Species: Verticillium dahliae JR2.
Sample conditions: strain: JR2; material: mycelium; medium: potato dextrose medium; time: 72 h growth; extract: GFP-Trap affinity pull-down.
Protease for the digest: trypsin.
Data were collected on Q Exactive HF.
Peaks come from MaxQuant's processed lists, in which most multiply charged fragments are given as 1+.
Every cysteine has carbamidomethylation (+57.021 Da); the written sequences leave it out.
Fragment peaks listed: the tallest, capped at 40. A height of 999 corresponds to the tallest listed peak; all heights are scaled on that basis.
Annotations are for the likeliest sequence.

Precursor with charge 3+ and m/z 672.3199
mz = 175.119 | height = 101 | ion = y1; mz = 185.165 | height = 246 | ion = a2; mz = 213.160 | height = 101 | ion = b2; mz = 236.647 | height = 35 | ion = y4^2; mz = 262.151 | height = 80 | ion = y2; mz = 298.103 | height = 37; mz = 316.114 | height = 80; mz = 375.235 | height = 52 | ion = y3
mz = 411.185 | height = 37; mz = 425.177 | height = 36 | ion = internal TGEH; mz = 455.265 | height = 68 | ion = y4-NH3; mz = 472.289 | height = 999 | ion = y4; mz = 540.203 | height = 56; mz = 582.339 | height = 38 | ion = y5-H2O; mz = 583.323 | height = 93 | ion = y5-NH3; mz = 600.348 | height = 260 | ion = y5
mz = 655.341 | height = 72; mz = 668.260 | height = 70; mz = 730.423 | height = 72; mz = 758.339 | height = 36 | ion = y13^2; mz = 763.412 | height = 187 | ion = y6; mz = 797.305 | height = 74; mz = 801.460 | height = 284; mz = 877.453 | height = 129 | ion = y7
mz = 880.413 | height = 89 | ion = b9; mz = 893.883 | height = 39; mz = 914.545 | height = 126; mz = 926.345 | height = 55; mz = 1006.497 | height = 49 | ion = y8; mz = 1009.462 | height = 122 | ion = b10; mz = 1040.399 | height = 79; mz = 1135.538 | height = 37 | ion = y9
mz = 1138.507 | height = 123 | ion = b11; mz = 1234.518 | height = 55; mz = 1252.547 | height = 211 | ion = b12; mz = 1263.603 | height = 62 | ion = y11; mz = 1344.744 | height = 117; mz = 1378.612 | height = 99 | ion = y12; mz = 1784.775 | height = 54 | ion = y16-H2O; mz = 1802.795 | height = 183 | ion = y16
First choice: VLTGEHDGAEENYQPLSR
Confidence in the match: high, 99%
Modifications: none; Formula: C85H131N25O32; Share of listed intensity explained: 74%; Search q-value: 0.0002; Neutral mass: 2013.938 Da; Order not shown by the fragments: V1-L2, T3-E5, G8-A9